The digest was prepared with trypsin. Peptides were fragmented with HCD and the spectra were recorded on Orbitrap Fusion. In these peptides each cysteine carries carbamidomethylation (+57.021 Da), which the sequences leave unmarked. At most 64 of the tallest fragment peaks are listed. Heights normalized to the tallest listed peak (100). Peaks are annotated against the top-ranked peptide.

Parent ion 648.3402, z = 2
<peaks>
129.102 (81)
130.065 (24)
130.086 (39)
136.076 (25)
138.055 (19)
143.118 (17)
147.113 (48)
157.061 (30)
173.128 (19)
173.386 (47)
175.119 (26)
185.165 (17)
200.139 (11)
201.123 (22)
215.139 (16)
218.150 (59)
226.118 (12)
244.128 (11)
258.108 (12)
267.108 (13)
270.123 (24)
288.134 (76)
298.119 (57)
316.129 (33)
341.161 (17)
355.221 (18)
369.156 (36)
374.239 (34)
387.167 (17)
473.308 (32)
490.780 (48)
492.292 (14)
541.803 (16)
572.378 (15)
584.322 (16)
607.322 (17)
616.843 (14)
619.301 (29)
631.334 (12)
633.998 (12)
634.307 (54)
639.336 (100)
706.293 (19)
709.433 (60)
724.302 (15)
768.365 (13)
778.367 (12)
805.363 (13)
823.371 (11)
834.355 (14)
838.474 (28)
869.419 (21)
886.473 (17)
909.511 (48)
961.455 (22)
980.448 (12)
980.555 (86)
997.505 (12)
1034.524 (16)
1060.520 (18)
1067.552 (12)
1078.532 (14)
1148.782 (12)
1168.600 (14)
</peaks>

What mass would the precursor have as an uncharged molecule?
The m/z less the proton mass (1.00728), all multiplied by 2, is 1294.666 Da.

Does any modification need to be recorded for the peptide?
No modification to report.

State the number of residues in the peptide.
The peptide has 12 residues.

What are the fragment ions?
y1 +K = 147.11 | y2 +A = 218.15 | y4 +GV = 374.24 | y5 +V = 473.31 | y6 +V = 572.38 | y7 +H = 709.43 | y7++ = 355.22 | y8 +E = 838.47 | y9 +A = 909.51 | y10 +A = 980.56 | y10++ = 490.78 | b2 +EW = 316.13 | b3 +A = 387.17 | b6 +AEH = 724.30 | b7 +V = 823.37 | b10 +VGV = 1078.53 | y1-H2O = 129.10 | y1-NH3 = 130.09 | y2-H2O = 200.14 | y2-NH3 = 201.12 | b2-H2O = 298.12 | b3-H2O = 369.16 | b6-H2O = 706.29 | b7-H2O = 805.36 | b9-H2O = 961.46 | b10-H2O = 1060.52 | a2 = 288.13 | precursor-H2O++ = 639.34 | int. EH = 267.11

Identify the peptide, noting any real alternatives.
EWAAEHVVGVAK (confidence 99%)

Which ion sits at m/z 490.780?
The peak at m/z 490.780 belongs to y10++, i.e. the last 10 residues (AAEHVVGVAK), charge 2+.

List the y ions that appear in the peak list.
y1, y2, y4, y5, y6, y7, y8, y9 and y10.

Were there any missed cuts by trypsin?
Count: 0.

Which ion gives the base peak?
What appears at m/z 639.336 is precursor-H2O++, namely the whole peptide after loss of water.